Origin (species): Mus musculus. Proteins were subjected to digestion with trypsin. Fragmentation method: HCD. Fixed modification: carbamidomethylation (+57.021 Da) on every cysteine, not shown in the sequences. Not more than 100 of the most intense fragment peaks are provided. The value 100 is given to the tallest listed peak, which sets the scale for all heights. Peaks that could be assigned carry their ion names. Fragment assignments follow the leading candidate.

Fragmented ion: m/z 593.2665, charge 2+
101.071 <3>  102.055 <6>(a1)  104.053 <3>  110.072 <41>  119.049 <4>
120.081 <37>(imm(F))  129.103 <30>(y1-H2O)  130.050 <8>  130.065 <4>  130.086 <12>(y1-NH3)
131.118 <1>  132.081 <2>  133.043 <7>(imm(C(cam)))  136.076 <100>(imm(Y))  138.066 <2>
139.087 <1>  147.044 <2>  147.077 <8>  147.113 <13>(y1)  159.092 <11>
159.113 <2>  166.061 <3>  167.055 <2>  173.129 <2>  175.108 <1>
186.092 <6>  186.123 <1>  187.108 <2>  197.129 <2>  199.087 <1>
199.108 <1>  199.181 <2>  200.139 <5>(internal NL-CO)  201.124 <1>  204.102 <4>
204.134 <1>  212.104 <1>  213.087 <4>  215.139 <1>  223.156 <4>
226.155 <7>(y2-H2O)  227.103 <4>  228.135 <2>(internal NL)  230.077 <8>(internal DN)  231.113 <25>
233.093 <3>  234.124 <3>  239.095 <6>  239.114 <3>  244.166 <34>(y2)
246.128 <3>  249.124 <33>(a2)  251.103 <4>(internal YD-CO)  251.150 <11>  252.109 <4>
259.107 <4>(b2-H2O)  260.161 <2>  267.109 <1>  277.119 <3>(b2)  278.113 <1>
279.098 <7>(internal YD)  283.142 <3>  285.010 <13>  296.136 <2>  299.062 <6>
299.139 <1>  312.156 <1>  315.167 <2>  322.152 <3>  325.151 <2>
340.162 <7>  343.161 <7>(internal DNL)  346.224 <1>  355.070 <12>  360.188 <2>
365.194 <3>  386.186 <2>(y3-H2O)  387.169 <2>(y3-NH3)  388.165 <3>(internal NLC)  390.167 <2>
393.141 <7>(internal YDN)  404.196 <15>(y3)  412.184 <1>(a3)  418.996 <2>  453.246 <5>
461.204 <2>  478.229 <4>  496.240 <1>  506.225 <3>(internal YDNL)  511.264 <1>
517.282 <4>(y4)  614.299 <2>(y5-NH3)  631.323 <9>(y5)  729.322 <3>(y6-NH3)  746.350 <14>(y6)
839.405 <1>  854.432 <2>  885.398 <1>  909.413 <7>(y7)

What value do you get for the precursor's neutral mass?
Evaluating 2 × (m/z − 1.00728) gives 1184.518 Da.

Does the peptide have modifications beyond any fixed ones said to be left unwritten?
No, none.

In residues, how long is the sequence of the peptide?
9 amino acid residues.

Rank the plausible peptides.
EFYDNLCPK
Certainty: 0.99
Close rivals: none found